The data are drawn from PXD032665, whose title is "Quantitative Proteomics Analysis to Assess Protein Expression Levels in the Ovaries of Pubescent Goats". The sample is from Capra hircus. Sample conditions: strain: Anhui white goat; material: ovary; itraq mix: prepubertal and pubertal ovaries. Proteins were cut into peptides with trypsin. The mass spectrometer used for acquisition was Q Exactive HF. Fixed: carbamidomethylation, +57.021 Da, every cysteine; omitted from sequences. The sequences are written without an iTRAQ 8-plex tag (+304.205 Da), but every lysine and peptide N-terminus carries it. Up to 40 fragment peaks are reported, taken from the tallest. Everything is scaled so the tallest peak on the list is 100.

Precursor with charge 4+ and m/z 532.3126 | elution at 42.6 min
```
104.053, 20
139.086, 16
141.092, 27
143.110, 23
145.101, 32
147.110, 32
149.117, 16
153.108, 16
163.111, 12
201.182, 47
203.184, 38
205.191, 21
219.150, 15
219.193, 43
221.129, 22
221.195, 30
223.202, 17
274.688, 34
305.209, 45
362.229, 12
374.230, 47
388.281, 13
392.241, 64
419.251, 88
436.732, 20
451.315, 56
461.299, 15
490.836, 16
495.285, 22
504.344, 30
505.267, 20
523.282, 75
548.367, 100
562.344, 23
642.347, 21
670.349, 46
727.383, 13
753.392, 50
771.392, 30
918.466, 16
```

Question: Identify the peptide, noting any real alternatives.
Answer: SMFTFVEKPK (high, 99%)

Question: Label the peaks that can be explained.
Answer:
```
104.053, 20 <immonium M>
139.086, 16 <unassigned>
141.092, 27 <unassigned>
143.110, 23 <unassigned>
145.101, 32 <unassigned>
147.110, 32 <unassigned>
149.117, 16 <unassigned>
153.108, 16 <unassigned>
163.111, 12 <unassigned>
201.182, 47 <unassigned>
203.184, 38 <unassigned>
205.191, 21 <unassigned>
219.150, 15 <unassigned>
219.193, 43 <unassigned>
221.129, 22 <unassigned>
221.195, 30 <unassigned>
223.202, 17 <unassigned>
274.688, 34 <y2²⁺>
305.209, 45 <whole tag>
362.229, 12 <unassigned>
374.230, 47 <unassigned>
388.281, 13 <unassigned>
392.241, 64 <b1>
419.251, 88 <unassigned>
436.732, 20 <unassigned>
451.315, 56 <y1>
461.299, 15 <unassigned>
490.836, 16 <y3²⁺>
495.285, 22 <a2>
504.344, 30 <unassigned>
505.267, 20 <b2-H2O>
523.282, 75 <b2>
548.367, 100 <y2>
562.344, 23 <internal EK>
642.347, 21 <unassigned>
670.349, 46 <b3>
727.383, 13 <unassigned>
753.392, 50 <b4-H2O>
771.392, 30 <b4>
918.466, 16 <b5>
```

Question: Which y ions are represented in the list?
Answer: y1, y2 and y3.